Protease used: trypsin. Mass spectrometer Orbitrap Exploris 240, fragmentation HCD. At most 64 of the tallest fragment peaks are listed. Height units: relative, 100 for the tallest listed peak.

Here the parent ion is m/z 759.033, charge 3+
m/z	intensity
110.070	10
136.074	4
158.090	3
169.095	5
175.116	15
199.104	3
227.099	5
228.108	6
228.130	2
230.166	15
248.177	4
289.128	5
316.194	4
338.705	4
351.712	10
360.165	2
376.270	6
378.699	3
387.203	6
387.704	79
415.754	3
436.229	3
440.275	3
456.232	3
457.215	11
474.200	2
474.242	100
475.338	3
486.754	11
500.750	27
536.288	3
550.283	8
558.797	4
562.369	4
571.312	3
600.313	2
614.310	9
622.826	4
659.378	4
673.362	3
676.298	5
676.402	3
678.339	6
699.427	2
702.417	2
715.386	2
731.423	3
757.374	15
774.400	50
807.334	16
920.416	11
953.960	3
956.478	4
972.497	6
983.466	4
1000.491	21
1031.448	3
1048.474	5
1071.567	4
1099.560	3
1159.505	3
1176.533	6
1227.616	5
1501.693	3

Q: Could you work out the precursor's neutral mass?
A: M = (m/z − 1.00728) × 3 = 2274.077 Da.

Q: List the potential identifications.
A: [+229.1629]-RAMADPEVQQIMSDPAMR (0.99)

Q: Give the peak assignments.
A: 175.116 (y1), 474.242 (y4), 676.298 (y6), 807.334 (y7), 920.416 (y8), 1048.474 (y9), 1176.533 (y10), 1501.693 (y13), 659.378 (b4), 774.400 (b5), 387.704 (b5²⁺), 436.229 (b6²⁺), 1000.491 (b7), 500.750 (b7²⁺), 1099.560 (b8), 550.283 (b8²⁺), 1227.616 (b9), 614.310 (b9²⁺), 678.339 (b10²⁺), 158.090 (y1-NH3), 289.128 (y2-NH3), 360.165 (y3-NH3), 456.232 (y4-H2O), 457.215 (y4-NH3), 1031.448 (y9-NH3), 1159.505 (y10-NH3), 440.275 (b2-NH3), 571.312 (b3-NH3), 757.374 (b5-NH3), 378.699 (b5-H2O²⁺), 983.466 (b7-NH3), 972.497 (a7), 1071.567 (a8), 169.095 (int(PA)), 199.104 (int(PE-CO)), 227.099 (int(PE)), 228.130 (int(VQ)), 230.166 (tag ion)

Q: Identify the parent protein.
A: Stress-induced-phosphoprotein 1 (Stip1, Q60864), residues 488 to 505.